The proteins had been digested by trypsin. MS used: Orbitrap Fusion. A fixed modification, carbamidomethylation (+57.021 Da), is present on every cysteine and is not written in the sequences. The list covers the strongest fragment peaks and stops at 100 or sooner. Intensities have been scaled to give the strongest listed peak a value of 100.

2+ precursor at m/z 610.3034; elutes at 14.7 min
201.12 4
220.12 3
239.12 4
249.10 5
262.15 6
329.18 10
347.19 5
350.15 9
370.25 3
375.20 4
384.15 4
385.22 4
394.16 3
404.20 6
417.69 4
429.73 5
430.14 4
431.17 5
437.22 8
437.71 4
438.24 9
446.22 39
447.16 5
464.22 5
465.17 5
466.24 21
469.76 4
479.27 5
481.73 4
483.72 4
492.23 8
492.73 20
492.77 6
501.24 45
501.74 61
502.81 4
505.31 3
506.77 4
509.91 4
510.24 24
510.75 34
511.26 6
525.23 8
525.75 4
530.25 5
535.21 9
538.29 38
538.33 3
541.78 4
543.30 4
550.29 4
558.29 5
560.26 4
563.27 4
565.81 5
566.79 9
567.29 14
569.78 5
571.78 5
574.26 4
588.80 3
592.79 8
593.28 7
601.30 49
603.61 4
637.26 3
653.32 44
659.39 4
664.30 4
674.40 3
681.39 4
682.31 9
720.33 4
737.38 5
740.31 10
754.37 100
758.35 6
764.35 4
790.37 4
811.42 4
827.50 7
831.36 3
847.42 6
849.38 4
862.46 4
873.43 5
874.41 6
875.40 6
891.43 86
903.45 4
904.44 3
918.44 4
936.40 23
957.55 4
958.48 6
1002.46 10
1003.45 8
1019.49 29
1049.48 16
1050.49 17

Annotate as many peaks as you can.
| m/z | ion |
|---|---|
| 201.12 | b2 |
| 262.15 | y2 |
| 329.18 | b3 |
| 437.22 | y7-H2O 2+ |
| 437.71 | y7-NH3 2+ |
| 438.24 | a4 |
| 446.22 | y7 2+ |
| 466.24 | b4 |
| 501.24 | y8-H2O 2+ |
| 501.74 | y8-NH3 2+ |
| 510.24 | y8 2+ |
| 538.29 | y4 |
| 558.29 | y9-NH3 2+ |
| 566.79 | y9 2+ |
| 567.29 | b5 |
| 601.30 | parent-H2O 2+ |
| 653.32 | y5 |
| 664.30 | b6-H2O |
| 682.31 | b6 |
| 754.37 | y6 |
| 873.43 | y7-H2O |
| 874.41 | y7-NH3 |
| 891.43 | y7 |
| 958.48 | b8 |
| 1002.46 | y8-NH3 |
| 1019.49 | y8 |

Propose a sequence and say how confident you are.
SIQHTDYISR [near certain]